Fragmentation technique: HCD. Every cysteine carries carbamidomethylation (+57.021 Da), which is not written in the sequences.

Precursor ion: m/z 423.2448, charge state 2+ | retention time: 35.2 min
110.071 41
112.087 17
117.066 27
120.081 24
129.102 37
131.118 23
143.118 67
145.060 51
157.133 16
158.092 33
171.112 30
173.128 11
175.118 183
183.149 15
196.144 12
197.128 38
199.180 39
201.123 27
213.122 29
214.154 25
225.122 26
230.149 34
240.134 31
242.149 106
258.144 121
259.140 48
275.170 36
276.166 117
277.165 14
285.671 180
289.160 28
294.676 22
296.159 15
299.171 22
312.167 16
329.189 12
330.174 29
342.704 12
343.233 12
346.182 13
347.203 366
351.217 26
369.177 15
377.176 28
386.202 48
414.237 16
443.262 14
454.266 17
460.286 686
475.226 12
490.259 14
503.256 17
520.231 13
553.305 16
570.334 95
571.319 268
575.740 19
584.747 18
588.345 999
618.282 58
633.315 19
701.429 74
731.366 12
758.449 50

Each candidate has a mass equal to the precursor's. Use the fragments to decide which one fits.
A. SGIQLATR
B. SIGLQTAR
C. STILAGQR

Candidate A.

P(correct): 99%
Fragment ions:
588.35: y5
460.29: y4
347.20: y3
571.32: y5-17
175.12: y1
285.67: y5-18^2+
258.14: b3
276.17: y2
242.15: int. IQ
701.43: y6
143.12: int. GI-28
145.06: b2
758.45: y7
259.14: y2-17
386.20: b4
230.15: a3
158.09: y1-17
240.13: b3-18
171.11: int. GI
330.17: y3-17
117.07: a2
351.22: y6^2+
214.15: int. IQ-28
294.68: y5^2+
299.17: int. GIQ
112.09: immonium R-17
414.24: precursor-18^2+
369.18: b4-17
443.26: y4-17
342.70: y6-17^2+
329.19: y3-18